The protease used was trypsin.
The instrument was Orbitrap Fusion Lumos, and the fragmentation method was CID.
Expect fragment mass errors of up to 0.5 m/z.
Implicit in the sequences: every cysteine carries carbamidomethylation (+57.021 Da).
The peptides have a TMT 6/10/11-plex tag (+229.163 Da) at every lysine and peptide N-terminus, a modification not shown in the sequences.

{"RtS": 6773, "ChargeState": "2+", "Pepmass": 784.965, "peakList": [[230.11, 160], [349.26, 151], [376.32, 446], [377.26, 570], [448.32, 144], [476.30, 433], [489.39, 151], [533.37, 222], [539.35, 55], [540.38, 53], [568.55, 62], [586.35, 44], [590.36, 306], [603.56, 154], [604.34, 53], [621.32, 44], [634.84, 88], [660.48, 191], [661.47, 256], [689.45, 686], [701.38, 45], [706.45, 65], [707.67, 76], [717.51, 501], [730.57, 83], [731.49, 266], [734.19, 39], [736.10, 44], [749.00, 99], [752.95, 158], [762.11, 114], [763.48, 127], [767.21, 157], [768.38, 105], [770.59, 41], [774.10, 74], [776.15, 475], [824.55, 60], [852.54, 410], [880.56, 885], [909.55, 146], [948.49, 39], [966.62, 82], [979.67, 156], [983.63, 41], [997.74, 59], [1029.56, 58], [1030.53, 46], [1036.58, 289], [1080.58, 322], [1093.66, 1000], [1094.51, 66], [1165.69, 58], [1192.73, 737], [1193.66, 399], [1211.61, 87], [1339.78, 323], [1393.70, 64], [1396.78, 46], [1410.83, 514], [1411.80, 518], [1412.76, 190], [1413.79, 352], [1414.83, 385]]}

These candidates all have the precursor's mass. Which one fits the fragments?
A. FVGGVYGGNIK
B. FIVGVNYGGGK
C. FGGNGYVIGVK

It's A: FVGGVYGGNIK. Per candidate, the matched b and y ions number 19 for A, 6 for B and 7 for C.

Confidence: very strong
Identified fragments: 1093.66 y9 | 880.56 y6 | 1192.73 y10 | 689.45 b5 | 377.26 b1 | 717.51 y5 | 776.15 p-18^2 | 376.32 y1 | 476.30 b2 | 852.54 b6 | 1080.58 b9 | 590.36 b4 | 1036.58 y8 | 661.47 a5 | 533.37 b3 | 660.48 y4 | 979.67 y7 | 603.56 y3 | 349.26 a1 | 489.39 y2 | 909.55 b7 | 448.32 a2 | 966.62 b8 | 1094.51 y9 iso1 | 824.55 a6 | 1165.69 a10 | 586.35 y3-17 | 948.49 b8-18